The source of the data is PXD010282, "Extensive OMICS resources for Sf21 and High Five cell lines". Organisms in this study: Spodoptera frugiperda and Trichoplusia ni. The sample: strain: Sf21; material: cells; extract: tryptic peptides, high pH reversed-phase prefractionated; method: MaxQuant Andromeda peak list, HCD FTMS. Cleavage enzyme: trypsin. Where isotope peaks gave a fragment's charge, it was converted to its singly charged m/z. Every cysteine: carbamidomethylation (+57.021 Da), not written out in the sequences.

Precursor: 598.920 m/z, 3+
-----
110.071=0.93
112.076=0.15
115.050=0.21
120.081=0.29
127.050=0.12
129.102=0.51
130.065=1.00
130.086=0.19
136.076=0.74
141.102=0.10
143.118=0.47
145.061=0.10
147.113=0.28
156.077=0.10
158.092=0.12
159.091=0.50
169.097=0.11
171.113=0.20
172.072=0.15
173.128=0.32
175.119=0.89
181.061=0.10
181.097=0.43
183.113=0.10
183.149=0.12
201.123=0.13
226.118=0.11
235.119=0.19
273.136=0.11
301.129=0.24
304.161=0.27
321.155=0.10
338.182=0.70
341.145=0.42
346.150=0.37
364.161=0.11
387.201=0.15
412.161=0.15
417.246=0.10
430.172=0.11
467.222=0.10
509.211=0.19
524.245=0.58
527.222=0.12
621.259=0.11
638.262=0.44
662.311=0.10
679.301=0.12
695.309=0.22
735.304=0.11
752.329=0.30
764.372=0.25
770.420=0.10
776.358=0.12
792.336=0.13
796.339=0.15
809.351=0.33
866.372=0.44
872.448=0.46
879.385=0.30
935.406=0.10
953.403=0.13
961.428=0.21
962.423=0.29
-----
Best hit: EPHYEWSGGGGNGEYR
How sure: very strong
Modifications: none | Chemical formula: C78H103N23O27 | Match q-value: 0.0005 | Neutral mass: 1793.738 Da
Peaks accounted for: 110.07 = H immonium, 115.05 = GG internal, 127.05 = SG-H2O internal, 136.08 = Y immonium, 145.06 = SG internal, 158.09 = y1-NH3, 159.09 = W immonium, 172.07 = GN internal, 175.12 = y1, 235.12 = PH internal, 273.14 = HY-CO internal, 301.13 = HY internal, 321.16 = y2-NH3, 338.18 = y2, 346.15 = b3-H2O, 364.16 = b3, 412.16 = HYE-H2O internal, 430.17 = HYE internal, 467.22 = y3, 509.21 = b4-H2O, 524.25 = y4, 527.22 = b4, 621.26 = y5-NH3, 695.31 = y6, 735.30 = y7-NH3, 752.33 = y7, 809.35 = y8, 866.37 = y9, 953.40 = y10